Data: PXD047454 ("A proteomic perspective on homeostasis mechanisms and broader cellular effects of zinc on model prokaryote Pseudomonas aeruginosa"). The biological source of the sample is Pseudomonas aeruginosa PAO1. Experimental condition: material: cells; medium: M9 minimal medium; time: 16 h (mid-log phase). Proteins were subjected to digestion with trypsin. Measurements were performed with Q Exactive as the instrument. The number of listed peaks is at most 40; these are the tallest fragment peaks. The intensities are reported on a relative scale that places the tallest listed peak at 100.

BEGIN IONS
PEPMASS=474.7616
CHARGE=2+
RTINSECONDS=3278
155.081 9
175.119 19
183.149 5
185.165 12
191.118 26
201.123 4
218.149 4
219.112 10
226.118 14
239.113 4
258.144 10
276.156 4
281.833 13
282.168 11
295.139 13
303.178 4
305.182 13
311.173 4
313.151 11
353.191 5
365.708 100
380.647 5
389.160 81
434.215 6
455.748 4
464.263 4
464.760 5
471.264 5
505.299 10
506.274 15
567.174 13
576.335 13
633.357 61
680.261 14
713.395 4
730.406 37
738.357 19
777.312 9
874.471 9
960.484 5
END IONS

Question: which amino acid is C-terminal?
K, that is, lysine.

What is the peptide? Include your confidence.
FAPGASISAK
Conf.: very high, 99%
Alternative assignments: none in contention

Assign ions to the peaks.
155.08 = internal PG, 191.12 = a2, 201.12 = y2-NH3, 218.15 = y2, 219.11 = b2, 226.12 = internal APG, 305.18 = y3, 313.15 = internal PGAS, 365.71 = y8^2+, 505.30 = y5, 576.34 = y6, 633.36 = y7, 730.41 = y8

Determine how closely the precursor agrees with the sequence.
The error is +1.1 ppm relative to the theoretical m/z of 474.7611.

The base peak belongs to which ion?
m/z 365.708 is labelled y8^2+, which refers to the last 8 residues (PGASISAK), charge 2+.

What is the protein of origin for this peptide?
Chaperone protein ClpB (clpB, Q9HVN5), residues 836 to 845.